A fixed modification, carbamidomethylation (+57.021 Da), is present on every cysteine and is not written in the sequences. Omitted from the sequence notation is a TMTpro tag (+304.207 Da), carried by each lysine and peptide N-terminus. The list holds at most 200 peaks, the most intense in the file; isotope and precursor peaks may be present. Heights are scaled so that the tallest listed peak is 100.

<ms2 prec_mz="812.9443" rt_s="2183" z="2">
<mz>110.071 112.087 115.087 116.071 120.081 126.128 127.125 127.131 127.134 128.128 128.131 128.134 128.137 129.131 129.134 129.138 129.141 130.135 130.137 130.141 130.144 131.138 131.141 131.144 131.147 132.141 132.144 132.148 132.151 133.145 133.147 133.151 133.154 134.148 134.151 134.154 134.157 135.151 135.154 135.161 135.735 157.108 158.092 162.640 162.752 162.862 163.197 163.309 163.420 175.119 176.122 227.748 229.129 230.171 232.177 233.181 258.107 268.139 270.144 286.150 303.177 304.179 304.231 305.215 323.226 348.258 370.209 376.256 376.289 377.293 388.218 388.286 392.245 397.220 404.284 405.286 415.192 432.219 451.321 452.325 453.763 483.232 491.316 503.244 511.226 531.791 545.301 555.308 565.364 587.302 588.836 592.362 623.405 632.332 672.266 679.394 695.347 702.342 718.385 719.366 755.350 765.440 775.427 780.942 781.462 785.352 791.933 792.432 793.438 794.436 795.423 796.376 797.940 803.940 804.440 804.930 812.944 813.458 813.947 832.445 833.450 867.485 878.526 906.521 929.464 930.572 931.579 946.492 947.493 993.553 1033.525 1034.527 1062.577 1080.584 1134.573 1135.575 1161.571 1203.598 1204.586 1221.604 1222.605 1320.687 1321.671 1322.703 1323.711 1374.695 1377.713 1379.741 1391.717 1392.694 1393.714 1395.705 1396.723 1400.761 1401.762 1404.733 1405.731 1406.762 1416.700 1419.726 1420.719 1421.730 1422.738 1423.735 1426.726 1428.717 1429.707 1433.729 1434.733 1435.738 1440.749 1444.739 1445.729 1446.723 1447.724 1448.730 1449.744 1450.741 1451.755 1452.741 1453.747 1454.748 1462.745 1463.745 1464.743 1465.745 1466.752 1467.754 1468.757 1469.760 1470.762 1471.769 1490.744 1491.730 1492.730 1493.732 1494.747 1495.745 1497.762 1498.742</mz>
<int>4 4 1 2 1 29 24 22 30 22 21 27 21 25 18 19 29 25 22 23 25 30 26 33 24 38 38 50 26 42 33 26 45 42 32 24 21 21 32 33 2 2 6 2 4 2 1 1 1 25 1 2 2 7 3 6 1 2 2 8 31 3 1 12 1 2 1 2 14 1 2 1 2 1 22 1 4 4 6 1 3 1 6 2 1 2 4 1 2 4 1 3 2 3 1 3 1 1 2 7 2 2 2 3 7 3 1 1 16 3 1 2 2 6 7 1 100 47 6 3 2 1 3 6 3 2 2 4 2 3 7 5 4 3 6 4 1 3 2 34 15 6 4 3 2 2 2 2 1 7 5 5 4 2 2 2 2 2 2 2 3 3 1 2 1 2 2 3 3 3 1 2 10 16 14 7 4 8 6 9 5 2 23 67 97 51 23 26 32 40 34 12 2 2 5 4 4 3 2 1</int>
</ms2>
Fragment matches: 175.119 is y1, 303.177 is y3, 432.219 is y4, 545.301 is y5, 632.332 is y6, 719.366 is y7, 832.445 is y8, 946.492 is y9, 1033.525 is y10, 1134.573 is y11, 1221.604 is y12, 404.284 is b1, 491.316 is b2, 592.362 is b3, 679.394 is b4, 793.438 is b5, 906.521 is b6, 993.553 is b7, 1080.584 is b8, 1322.703 is b10, 1379.741 is b11, 157.108 is y1-H2O, 158.092 is y1-NH3, 229.129 is y2-NH3, 286.150 is y3-NH3, 415.192 is y4-NH3, 702.342 is y7-NH3, 929.464 is y9-NH3, 1203.598 is y12-H2O, 1204.586 is y12-NH3, 775.427 is b5-H2O, 1062.577 is b8-H2O, 1433.729 is b12-NH3, 376.289 is a1, 765.440 is a5, 878.526 is a6, 803.940 is precursor-H2O++, 804.440 is precursor-NH3++, 812.944 is precursor++, 258.107 is int EGA, 112.087 is imm(R-NH3), 305.215 is intact tag, 126.128 is reporter, 127.125 is reporter, 127.131 is reporter, 127.134 is reporter, 128.128 is reporter, 128.131 is reporter, 128.134 is reporter, 128.137 is reporter, 129.131 is reporter, 129.134 is reporter, 129.138 is reporter, 129.141 is reporter, 130.135 is reporter, 130.137 is reporter, 130.141 is reporter, 130.144 is reporter, 131.138 is reporter, 131.141 is reporter, 131.144 is reporter, 131.147 is reporter, 132.141 is reporter, 132.144 is reporter, 132.148 is reporter, 132.151 is reporter, 133.145 is reporter, 133.147 is reporter, 133.151 is reporter, 133.154 is reporter, 134.148 is reporter, 134.151 is reporter, 134.154 is reporter, 134.157 is reporter, 135.151 is reporter, 135.154 is reporter, 135.161 is reporter, 176.122 is y1 13C, 304.179 is y3 13C, 377.293 is a1 13C, 405.286 is b1 13C, 794.436 is b5 13C, 833.450 is y8 13C, 947.493 is y9 13C, 1034.527 is y10 13C, 1135.575 is y11 13C, 1222.605 is y12 13C, 1323.711 is b10 13C, 1434.733 is b12-NH3 13C, 1435.738 is b12-NH3 13C2
Peptide: VSTSNISSLEGAR [99%]
Chemical formula: C61[13C]7H118N18[15N]2O25
Theoretical neutral mass: 1623.8753 Da
Precursor mass error: -0.7 ppm
Bonds covered: 12 of 12
Protein: Fatty acid synthase (FASN, P49327)
Organism: Homo sapiens
Neutral mass: 1623.874 Da
Residues whose order the peaks leave open: none

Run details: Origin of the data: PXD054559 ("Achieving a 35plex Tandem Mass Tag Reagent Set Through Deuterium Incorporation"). Taxonomy: Homo sapiens. The sample: material: cells. Proteolytic enzyme: trypsin. The experiment used HCD for fragmentation.